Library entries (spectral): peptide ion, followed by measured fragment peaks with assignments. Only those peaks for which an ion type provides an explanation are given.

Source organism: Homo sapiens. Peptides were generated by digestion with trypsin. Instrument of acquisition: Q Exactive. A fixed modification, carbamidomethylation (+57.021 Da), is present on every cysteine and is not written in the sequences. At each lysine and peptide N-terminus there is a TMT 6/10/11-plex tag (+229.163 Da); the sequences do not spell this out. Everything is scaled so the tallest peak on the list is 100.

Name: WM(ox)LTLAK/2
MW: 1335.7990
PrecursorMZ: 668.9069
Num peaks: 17
230.170 100 cleaved tag
376.276 27 y1
388.255 41 a1
416.250 29 b1
447.313 25 y2
499.287 17 b2-CH4SO
560.398 20 y3
563.285 6 b2
612.372 11 b3-CH4SO
676.366 1 b3
713.417 14 b4-CH4SO
774.529 12 y5
777.410 3 b4
826.502 9 b5-CH4SO
857.566 27 y6-CH4SO
890.500 2 b5
897.543 9 b6-CH4SO
Confidence: near certain, 99%

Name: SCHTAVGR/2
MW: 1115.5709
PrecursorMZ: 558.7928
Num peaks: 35
110.071 21 imm. H
112.087 12 imm. R-NH3
157.108 5 y1-H2O
158.092 20 y1-NH3
175.119 68 y1
215.114 17 y2-NH3
230.170 70 cleaved tag
232.140 21 y2
239.114 8 int HT
289.207 16 a1
298.097 11 int CH
314.182 10 y3-NH3
317.202 26 b1
331.208 11 y3
399.143 5 int CHT
402.246 17 y4
443.226 7 b6++
449.238 16 a2
470.179 5 int CHTA
477.233 30 b2
503.293 21 y5
586.297 72 a3
614.292 73 b3
623.324 5 y6-NH3
640.352 25 y6
687.343 12 a4
697.329 98 b4-H2O
715.339 100 b4
758.382 8 a5
768.366 61 b5-H2O
786.377 84 b5
800.383 23 y7
857.450 14 a6
867.438 6 b6-H2O
885.444 15 b6
Confidence: near certain, 99%

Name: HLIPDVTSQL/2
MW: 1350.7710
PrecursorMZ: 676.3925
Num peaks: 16
101.071 10 imm. Q
110.071 80 imm. H
132.102 5 y1
230.170 40 cleaved tag
242.150 23 y2-H2O
312.155 14 int PDV
330.166 4 y3-NH3
339.233 11 a1
367.229 65 b1
413.203 4 int PDVT
452.319 11 a2
480.313 100 b2
565.402 20 a3
593.397 87 b3
805.476 36 b5
904.543 4 b6
Confidence: near certain, 98%

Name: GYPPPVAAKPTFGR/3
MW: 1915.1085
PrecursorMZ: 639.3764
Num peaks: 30
120.081 20 imm. F
136.076 14 imm. Y
175.119 15 y1
199.106 3 int PT
230.170 63 cleaved tag
259.196 4 a1
268.165 2 int PVA
287.192 33 b1
294.180 2 int PPV
362.183 3 y3-NH3
422.260 51 a2
429.301 2 int AK
450.255 100 b2
500.337 2 int AAK
503.312 9 y7++
538.825 6 y8++
547.307 52 b3
560.281 3 y5-NH3
577.309 21 y5
633.374 4 precursor-H2O+++
670.410 11 b9++
696.466 2 int PVAAK
793.510 3 int PPVAAK
911.511 2 b7
934.570 3 y6
1005.601 3 y7
1076.649 14 y8
1272.766 35 y10
1369.818 44 y11
1466.868 20 y12
Confidence: near certain, 99%

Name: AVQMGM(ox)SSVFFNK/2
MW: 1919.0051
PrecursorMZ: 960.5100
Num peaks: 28
120.081 6 imm. F
228.134 4 int VQ
230.170 100 cleaved tag
273.212 28 a1
301.207 59 b1
372.281 23 a2
376.276 17 y1
400.276 37 b2
473.292 3 y2-NH3
490.318 15 y2
500.340 12 a3
528.334 40 b3
631.380 5 a4
637.387 14 y3
659.374 11 b4
716.396 15 b5
784.455 18 y4
799.433 7 b6-CH4SO
883.524 6 y5
886.465 6 b7-CH4SO
970.556 11 y6
973.497 9 b8-CH4SO
1057.589 6 y7
1072.567 4 b9-CH4SO
1140.617 2 y8-CH4SO
1197.646 5 y9-CH4SO
1219.634 2 b10-CH4SO
1328.691 2 y10-CH4SO
Confidence: near certain, 99%